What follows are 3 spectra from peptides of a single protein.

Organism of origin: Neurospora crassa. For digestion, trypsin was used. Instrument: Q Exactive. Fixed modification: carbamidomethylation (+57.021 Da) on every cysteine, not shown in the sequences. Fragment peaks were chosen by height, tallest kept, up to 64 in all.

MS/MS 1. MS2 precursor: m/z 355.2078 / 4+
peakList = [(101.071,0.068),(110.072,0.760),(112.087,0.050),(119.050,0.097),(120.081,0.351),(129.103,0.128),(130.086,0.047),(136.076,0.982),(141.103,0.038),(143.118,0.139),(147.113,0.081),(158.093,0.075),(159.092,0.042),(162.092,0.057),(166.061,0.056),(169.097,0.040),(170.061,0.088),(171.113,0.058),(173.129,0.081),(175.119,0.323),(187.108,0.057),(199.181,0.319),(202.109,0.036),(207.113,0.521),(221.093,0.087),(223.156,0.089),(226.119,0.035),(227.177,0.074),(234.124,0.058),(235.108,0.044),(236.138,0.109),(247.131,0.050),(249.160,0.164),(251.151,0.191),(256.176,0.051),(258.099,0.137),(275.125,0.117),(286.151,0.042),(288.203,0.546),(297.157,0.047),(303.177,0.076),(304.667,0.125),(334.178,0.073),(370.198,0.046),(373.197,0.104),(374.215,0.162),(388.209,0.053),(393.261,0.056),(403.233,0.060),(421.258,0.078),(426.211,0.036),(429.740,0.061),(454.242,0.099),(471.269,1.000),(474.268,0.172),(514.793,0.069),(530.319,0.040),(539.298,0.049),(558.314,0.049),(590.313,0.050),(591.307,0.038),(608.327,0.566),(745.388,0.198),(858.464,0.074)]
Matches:
#1 IIYGILHHPAQR	very strong
Fragment ions: imm Q = 101.071; imm H = 110.072; imm R-NH3 = 112.087; imm Y = 136.076; int. PA-CO = 141.103; int. GI-CO = 143.118; y1-NH3+ = 158.093; int. PA = 169.097; int. GI = 171.113; y1+ = 175.119; a2+ = 199.181; int. YG = 221.093; int. LH-CO = 223.156; b2+ = 227.177; y4++ = 236.138; int. HH-CO = 247.131; int. LH = 251.151; int. HH = 275.125; y2-NH3+ = 286.151; int. PAQ = 297.157; y2+ = 303.177; y5++ = 304.667; int. IYG = 334.178; y6++ = 373.197; y3+ = 374.215; int. LHH = 388.209; int. GILH = 421.258; y7++ = 429.740; y4-NH3+ = 454.242; y4+ = 471.269; y9++ = 514.793; b10++ = 558.314; y5-NH3+ = 591.307; y5+ = 608.327; y6+ = 745.388; y7+ = 858.464

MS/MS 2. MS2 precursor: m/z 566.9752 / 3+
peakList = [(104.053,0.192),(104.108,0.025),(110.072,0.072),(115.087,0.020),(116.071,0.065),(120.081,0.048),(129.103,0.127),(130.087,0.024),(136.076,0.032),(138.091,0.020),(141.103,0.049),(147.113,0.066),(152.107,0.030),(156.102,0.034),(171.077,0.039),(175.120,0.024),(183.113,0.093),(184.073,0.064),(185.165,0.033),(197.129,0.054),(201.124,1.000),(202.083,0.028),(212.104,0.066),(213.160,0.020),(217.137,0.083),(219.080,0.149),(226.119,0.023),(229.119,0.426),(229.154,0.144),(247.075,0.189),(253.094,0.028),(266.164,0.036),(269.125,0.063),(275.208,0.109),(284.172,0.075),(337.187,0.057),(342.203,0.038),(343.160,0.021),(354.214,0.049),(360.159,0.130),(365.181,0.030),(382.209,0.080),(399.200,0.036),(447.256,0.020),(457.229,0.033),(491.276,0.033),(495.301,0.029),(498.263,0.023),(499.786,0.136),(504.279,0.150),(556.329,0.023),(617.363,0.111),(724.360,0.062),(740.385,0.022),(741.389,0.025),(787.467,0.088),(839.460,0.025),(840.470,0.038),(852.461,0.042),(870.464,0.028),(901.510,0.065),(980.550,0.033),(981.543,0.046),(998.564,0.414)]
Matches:
#1 DLLDMIPNGLIGGDKK	very strong
Fragment ions: imm M = 104.053; y1-H2O+ = 129.103; y1-NH3+ = 130.087; y1+ = 147.113; a2+ = 201.124; int. PN = 212.104; int. DM-CO = 219.080; b2+ = 229.119; int. DM = 247.075; int. PNG = 269.125; y2+ = 275.208; b3+ = 342.203; int. IGGD = 343.160; int. LDM = 360.159; int. IPNG = 382.209; y4+ = 447.256; b4+ = 457.229; y10-NH3++ = 491.276; y10++ = 499.786; y5+ = 504.279; y11++ = 556.329; y6+ = 617.363; y8+ = 787.467; y9+ = 901.510; y10-H2O+ = 980.550; y10-NH3+ = 981.543; y10+ = 998.564

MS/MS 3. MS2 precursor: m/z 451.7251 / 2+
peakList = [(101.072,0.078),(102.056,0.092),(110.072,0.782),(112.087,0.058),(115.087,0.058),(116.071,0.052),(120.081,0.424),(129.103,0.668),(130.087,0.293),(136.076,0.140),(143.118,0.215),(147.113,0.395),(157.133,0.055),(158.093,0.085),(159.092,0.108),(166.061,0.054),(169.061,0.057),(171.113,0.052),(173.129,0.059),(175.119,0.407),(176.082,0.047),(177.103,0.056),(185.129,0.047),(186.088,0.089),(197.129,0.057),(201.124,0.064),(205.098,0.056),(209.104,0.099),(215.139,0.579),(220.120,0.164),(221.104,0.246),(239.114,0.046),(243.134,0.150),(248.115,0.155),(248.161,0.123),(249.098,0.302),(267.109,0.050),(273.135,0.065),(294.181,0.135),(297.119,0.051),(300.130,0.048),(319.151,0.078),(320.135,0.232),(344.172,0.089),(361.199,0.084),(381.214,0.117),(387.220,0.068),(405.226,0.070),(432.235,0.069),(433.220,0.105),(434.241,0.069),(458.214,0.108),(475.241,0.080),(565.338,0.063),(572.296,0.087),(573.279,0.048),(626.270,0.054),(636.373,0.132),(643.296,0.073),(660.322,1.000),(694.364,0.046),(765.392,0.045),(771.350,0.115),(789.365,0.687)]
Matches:
#1 IEGQNWR	very strong
Fragment ions: imm Q = 101.072; imm E = 102.056; imm R-NH3 = 112.087; y1-NH3+ = 158.093; imm W = 159.092; y1+ = 175.119; a2+ = 215.139; b2+ = 243.134; int. GQN = 300.130; y2-NH3+ = 344.172; y2+ = 361.199; y3-NH3+ = 458.214; y3+ = 475.241; y5-NH3+ = 643.296; y5+ = 660.322; y6-H2O+ = 771.350; y6+ = 789.365

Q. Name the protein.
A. NIMA-interacting protein TinC (NCU03125, Q7SFX0).

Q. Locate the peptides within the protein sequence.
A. IEGQNWR (37-43), DLLDMIPNGLIGGDKK (317-332), IIYGILHHPAQR (507-518).

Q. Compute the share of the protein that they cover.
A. The protein has 795 residues and they cover 35 of them (4%).